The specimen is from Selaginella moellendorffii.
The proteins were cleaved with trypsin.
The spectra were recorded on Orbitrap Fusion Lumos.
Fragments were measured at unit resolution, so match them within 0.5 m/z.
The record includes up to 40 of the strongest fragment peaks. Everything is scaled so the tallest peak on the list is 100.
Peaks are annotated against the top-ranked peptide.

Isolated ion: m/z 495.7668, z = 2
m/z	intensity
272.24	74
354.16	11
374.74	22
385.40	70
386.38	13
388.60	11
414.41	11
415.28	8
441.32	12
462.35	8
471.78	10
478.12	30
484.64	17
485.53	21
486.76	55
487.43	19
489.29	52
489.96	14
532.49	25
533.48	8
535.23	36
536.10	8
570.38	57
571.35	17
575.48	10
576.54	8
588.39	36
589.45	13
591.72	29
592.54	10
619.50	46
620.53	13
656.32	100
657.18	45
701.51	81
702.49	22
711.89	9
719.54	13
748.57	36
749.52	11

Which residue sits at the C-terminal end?
Arginine, written R.

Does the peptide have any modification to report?
No, nothing to report.

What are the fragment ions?
272.24 y2 +PR; 385.40 y3 +L; 532.49 y4 +F; 619.50 y5 +S; 748.57 y6 +E; 719.54 b6; 441.32 b4-H2O; 588.39 b5-H2O; 701.51 b6-H2O; 486.76 parent-H2O^2; 386.38 y3 M+1; 533.48 y4 M+1; 589.45 b5-H2O M+1; 620.53 y5 M+1; 702.49 b6-H2O M+1; 749.52 y6 M+1

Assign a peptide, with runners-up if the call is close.
* ELESFLPR: 99%

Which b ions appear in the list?
b6.

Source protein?
Activator of Hsp90 ATPase AHSA1-like N-terminal domain-containing protein (SELMODRAFT_152880, D8S6K6), residues 172 to 179.